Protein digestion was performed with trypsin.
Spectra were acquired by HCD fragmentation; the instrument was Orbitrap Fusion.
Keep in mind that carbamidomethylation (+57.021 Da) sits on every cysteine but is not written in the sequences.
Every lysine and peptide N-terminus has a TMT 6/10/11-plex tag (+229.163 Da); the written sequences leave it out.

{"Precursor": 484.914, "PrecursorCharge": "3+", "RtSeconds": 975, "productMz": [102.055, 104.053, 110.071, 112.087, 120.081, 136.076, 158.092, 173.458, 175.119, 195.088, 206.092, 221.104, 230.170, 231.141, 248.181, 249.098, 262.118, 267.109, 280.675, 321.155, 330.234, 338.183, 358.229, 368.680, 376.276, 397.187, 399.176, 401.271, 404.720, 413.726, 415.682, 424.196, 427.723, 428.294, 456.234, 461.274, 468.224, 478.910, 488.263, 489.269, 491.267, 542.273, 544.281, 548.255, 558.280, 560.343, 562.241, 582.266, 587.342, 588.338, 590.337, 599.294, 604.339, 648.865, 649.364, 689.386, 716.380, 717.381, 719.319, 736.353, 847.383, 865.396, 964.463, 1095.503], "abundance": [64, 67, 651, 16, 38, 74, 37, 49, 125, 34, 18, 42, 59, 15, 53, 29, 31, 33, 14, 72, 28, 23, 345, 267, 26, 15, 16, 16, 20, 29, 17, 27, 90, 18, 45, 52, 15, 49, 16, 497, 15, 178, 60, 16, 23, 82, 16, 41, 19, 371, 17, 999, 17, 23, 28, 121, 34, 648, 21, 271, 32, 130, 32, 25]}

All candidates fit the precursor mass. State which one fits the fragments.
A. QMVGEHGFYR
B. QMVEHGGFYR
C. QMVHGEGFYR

Answer: B
Count the b and y ions that match: 12 for A, 17 for B and 12 for C.

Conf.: very high
Annotated peaks:
imm E	102.055
imm M	104.053
imm H	110.071
imm R-NH3	112.087
imm F	120.081
imm Y	136.076
y1-NH3	158.092
y1	175.119
internal-HG	195.088
cleaved tag	230.170
internal-EH-H2O	249.098
internal-GGF	262.118
internal-EH	267.109
y2-NH3	321.155
a1	330.234
y2	338.183
b1	358.229
y6++	368.680
internal-HGGF	399.176
y7-H2O++	424.196
b5++	427.723
b6++	456.234
a2	461.274
y3-NH3	468.224
prec-H2O+++	478.910
b2	489.269
y4	542.273
y9++	548.255
b8++	558.280
a3	560.343
y5-NH3	582.266
b3	588.338
y5	599.294
a4	689.386
b4	717.381
y6-NH3	719.319
y6	736.353
y7-H2O	847.383
y7	865.396
y8	964.463
y9	1095.503